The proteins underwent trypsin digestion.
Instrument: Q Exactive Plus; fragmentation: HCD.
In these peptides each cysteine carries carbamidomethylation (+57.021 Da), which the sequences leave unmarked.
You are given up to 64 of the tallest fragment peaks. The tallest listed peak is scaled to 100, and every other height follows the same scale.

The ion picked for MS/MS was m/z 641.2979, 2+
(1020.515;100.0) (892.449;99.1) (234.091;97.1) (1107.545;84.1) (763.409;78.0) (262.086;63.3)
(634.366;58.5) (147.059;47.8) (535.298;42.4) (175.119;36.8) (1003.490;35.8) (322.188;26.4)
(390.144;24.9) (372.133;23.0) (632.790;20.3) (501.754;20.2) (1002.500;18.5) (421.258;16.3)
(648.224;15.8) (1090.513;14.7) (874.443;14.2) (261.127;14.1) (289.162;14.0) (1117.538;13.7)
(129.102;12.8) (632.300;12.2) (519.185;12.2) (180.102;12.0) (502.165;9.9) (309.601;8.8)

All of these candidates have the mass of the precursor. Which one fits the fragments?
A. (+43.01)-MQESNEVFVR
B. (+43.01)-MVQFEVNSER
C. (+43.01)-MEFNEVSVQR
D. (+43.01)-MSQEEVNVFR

The peptide is (+43.01)-MSQEEVNVFR (D). Number of matched b and y ions: 5 for A, 2 for B, 2 for C and 13 for D.

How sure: 90%
Labelled peaks:
  147.059 a1
  175.119 y1
  234.091 a2
  262.086 b2
  322.188 y2
  372.133 b3-H2O
  390.144 b3
  421.258 y3
  501.754 y8-H2O++
  502.165 b4-NH3
  519.185 b4
  535.298 y4
  632.300 parent-H2O++
  632.790 parent-NH3++
  634.366 y5
  648.224 b5
  763.409 y6
  874.443 y7-H2O
  892.449 y7
  1002.500 y8-H2O
  1003.490 y8-NH3
  1020.515 y8
  1090.513 y9-NH3
  1107.545 y9